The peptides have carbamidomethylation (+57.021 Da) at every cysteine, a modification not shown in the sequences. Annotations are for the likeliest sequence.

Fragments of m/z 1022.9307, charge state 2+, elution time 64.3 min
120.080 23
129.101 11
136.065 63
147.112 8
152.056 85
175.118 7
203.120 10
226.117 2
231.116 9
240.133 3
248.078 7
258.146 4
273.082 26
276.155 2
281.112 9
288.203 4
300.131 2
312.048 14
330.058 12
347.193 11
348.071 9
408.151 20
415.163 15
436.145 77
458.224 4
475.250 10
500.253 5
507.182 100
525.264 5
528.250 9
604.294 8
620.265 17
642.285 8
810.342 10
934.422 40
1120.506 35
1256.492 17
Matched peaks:
y8 934.422
y9 1120.506
b4-H3PO4 415.163
y3 347.193
y1-H2O 129.101
a2 203.120
y4 475.250
b5-H3PO4 528.250
b2 231.116
b6-H3PO4 642.285
y5 604.294
y1 147.112
y4-NH3 458.224
y2-H2O 258.146
y2 276.155
internal NNA 300.131
Assignment: MVS[Phospho]DINNAWGCLEQAEK
Probability correct: 0.99
Modifications: phosphorylation on S3; Theoretical neutral mass: 2043.8431 Da; Mass error: +1.8 ppm; Explained intensity: 27%

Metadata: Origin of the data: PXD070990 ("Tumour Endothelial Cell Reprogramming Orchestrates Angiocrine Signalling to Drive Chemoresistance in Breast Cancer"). Organism of origin: Mus musculus. Sample details: strain: MMTV-PyMT tumour-derived cancer cells; material: cultured tumour epithelial cells; time: 2 days; extract: phosphopeptides (TiO2 enrichment). Protease for the digest: trypsin. The mass spectrometer was Q Exactive.